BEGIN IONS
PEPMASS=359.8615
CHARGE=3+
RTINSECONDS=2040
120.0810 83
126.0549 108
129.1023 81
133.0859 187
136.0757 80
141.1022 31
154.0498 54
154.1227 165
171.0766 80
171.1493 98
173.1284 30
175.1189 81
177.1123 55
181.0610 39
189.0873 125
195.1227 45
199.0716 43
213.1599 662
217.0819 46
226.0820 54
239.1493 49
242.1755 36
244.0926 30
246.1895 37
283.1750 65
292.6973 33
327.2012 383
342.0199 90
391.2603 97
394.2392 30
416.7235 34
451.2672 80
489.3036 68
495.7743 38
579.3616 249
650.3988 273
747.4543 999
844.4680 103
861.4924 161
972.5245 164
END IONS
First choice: SENPAKRLY (0.99)
PTMs: none
Elemental formula: C47H76N14O15
Monoisotopic mass: 1076.5615 Da
Mass error: +1.1 ppm
Matched intensity: 47%
Neutral mass: 1076.563 Da
Peak annotations: y6 (747.4543), y5 (650.3988), y4 (579.3616), y8-18 (972.5245), y7 (861.4924), a2 (189.0873), y7-17 (844.4680), imm(Y) (136.0757), y3 (451.2672), int. EN-18 (226.0820), b2 (217.0819), b2-18 (199.0716), y8^2+ (495.7743), int. EN (244.0926)

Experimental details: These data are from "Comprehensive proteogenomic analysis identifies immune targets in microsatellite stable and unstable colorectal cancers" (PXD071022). Taxon: Homo sapiens. Experimental condition: material: primary tumor tissue (colon); clinical group: colorectal adenocarcinoma; extract: HLA class I peptides (W6/32 immunoprecipitation). No protease was used to prepare these peptides. Instrument = Orbitrap Ascend.